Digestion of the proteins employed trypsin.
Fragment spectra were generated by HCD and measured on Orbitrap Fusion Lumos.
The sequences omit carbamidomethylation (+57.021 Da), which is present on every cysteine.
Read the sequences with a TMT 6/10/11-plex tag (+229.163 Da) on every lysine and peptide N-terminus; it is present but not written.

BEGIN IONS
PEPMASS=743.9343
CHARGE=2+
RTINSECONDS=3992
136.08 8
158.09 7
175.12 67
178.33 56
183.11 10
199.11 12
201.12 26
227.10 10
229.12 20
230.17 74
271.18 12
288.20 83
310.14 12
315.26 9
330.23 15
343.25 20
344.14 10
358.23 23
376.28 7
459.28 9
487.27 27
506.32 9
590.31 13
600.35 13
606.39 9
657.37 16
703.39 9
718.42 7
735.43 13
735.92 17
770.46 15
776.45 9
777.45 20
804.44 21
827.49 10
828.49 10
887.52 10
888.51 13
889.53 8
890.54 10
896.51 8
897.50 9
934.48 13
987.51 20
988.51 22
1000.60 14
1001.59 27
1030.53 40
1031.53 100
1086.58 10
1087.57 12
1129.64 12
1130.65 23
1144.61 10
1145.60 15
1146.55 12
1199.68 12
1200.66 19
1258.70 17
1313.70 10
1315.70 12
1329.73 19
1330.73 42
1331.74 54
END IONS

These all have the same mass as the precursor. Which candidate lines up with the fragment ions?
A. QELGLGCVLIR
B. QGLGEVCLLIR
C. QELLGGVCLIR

Candidate A. Totals of matched b and y ions: 14 for A, 6 for B and 12 for C.

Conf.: 99%
Fragment matches: 158.09 = y1-17, 175.12 = y1, 230.17 = whole tag, 271.18 = y2-17, 288.20 = y2, 330.23 = a1, 358.23 = b1, 459.28 = a2, 487.27 = b2, 600.35 = b3, 657.37 = b4, 735.43 = precursor-17^2, 735.92 = precursor-17^2 iso1, 770.46 = b5, 827.49 = b6, 828.49 = b6 iso1, 887.52 = y8, 987.51 = b7, 988.51 = b7 iso1, 1000.60 = y9, 1086.58 = b8, 1087.57 = b8 iso1, 1129.64 = y10, 1199.68 = b9